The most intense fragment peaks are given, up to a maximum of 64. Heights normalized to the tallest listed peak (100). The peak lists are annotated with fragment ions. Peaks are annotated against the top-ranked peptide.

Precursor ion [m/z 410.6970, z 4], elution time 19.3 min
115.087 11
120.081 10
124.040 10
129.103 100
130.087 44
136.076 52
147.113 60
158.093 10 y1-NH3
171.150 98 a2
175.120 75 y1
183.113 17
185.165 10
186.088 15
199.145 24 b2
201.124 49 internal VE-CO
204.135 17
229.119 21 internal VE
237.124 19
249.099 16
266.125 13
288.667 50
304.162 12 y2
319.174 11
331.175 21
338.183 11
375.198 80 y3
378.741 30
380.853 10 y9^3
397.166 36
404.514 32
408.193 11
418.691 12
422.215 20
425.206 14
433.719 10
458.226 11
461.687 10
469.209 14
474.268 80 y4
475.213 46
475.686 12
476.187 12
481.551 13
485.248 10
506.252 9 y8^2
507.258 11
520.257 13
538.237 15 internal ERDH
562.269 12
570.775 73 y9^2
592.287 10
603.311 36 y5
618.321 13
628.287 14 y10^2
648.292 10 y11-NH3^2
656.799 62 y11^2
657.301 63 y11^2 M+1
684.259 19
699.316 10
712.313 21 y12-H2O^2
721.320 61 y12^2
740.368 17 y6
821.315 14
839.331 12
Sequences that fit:
1) VVEGDERDHEVAER	99%
Precursor error: -0.5 ppm | Matched intensity: 48% | Bond coverage: 11 of 13 | Protein's organism: Sparus aurata | Order taken from the database: R7-D8

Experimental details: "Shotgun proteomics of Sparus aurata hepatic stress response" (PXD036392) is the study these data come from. Source organism: Sparus aurata. The protease here was trypsin. The instrument was Q Exactive.